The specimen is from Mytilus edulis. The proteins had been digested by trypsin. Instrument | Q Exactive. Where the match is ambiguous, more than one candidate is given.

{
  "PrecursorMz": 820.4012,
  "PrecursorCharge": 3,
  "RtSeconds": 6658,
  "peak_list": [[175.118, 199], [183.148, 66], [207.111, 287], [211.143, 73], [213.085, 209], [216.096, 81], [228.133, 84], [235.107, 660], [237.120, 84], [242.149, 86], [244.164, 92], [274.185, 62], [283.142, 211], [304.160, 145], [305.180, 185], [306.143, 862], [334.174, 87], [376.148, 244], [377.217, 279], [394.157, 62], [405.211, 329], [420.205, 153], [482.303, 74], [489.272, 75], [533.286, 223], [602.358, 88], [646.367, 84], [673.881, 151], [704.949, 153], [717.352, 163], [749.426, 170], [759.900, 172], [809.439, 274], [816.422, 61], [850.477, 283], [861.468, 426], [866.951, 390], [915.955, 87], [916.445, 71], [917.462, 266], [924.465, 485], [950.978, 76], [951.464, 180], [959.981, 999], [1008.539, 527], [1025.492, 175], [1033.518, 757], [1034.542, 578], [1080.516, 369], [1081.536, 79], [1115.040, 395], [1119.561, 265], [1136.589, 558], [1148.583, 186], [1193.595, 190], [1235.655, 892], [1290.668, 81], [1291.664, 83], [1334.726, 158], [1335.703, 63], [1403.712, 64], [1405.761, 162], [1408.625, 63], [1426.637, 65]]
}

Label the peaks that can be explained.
{"175.118": "y1", "274.185": "y2", "489.272": "y4", "602.358": "y5", "749.426": "y6", "850.477": "y7", "1034.542": "y9", "1148.583": "y10", "759.900": "y13++", "809.439": "y14++", "866.951": "y15++", "924.465": "y16++", "959.981": "y17++", "1033.518": "y18++", "1115.040": "y19++", "394.157": "b3", "915.955": "y16-NH3++", "950.978": "y17-H2O++", "951.464": "y17-NH3++", "213.085": "b2-H2O", "376.148": "b3-H2O"}

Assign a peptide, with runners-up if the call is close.
ETYFADDVVRDNPSTFINTVR
Confidence in the match: firm
Close rivals: none found

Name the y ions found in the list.
y1, y2, y4, y5, y6, y7, y9, y10, y13, y14, y15, y16, y17, y18 and y19.

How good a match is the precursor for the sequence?
+2.2 ppm, based on a calculated m/z of 820.3994.

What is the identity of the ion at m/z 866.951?
The m/z 866.951 peak is y15++, meaning the last 15 residues (DVVRDNPSTFINTVR), charge 2+.